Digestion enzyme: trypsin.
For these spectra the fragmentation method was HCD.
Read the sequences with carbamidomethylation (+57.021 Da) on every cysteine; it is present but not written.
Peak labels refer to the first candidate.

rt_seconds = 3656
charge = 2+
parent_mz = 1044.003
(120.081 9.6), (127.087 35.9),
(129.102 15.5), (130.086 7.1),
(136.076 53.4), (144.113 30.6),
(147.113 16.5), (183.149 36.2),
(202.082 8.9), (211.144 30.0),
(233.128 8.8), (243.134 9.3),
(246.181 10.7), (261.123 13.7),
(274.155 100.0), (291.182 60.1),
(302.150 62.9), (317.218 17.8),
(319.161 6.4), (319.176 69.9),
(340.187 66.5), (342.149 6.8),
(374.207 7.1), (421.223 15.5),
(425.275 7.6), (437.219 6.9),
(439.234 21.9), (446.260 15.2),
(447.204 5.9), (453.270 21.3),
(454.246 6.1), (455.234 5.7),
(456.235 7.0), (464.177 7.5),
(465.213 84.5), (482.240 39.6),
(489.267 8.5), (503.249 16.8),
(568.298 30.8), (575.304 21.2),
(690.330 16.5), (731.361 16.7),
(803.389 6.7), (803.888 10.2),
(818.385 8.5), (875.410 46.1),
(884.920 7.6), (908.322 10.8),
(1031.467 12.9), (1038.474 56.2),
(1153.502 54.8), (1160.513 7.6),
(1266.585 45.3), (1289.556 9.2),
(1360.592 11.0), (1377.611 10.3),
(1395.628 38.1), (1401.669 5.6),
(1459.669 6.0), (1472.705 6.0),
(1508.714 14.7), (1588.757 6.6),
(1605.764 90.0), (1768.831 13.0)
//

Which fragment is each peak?
147.113 = y1+ +K | 246.181 = y2+ +V | 317.218 = y3+ +A | 446.260 = y4+ +E | 575.304 = y5+ +E | 690.330 = y6+ +D | 818.385 = y7+ +Q | 875.410 = y8+ +G | 1038.474 = y9+ +Y | 1153.502 = y10+ +D | 1266.585 = y11+ +I | 1395.628 = y12+ +E | 1508.714 = y13+ +L | 1605.764 = y14+ +P | 803.389 = y14++ | 1768.831 = y15+ +Y | 884.920 = y15++ | 319.176 = b2+ +(+43.01)-KF | 482.240 = b3+ +Y | 129.102 = y1-H2O+ | 130.086 = y1-NH3+ | 1377.611 = y12-H2O+ | 302.150 = b2-NH3+ | 465.213 = b3-NH3+ | 144.113 = a1+ | 291.182 = a2+ | 454.246 = a3+ | 183.149 = PL-CO internal | 211.144 = PL internal | 233.128 = YP-CO internal | 243.134 = LE internal | 261.123 = YP internal | 340.187 = PLE internal | 374.207 = YPL internal | 453.270 = PLEI internal | 464.177 = DYGQ internal | 503.249 = YPLE internal | 568.298 = PLEID internal | 731.361 = PLEIDY internal | 120.081 = imm(F) | 136.076 = imm(Y) | 803.888 = y14++ isotope

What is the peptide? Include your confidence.
(+43.01)-KFYPLEIDYGQDEEAVK
Estimated confidence: 0.98

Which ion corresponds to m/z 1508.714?
Identity of m/z 1508.714: y13+ - the last 13 residues (LEIDYGQDEEAVK), charge 1+.